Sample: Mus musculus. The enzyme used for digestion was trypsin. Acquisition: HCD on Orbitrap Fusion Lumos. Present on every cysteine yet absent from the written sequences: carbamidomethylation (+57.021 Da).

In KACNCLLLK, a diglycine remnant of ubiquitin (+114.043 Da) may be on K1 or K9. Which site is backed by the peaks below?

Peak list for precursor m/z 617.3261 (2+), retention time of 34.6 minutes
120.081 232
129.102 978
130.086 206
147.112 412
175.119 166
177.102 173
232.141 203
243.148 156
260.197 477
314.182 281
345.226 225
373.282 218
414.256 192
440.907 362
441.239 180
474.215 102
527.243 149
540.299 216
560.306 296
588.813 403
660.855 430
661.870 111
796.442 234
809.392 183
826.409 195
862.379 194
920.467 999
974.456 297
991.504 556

The site that agrees with y2+ at 260.197, y7+ at 920.467 and y8+ at 991.504 is K1 and not K9. Site = K1; peptide = K[+114.0429]ACNCLLLK.

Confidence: 0.99
Fragment annotation: 129.102 y1-H2O+; 130.086 y1-NH3+; 147.112 y1+; 260.197 y2+; 314.182 b2+; 373.282 y3+; 474.215 b3+; 920.467 y7+; 974.456 b7+; 991.504 y8+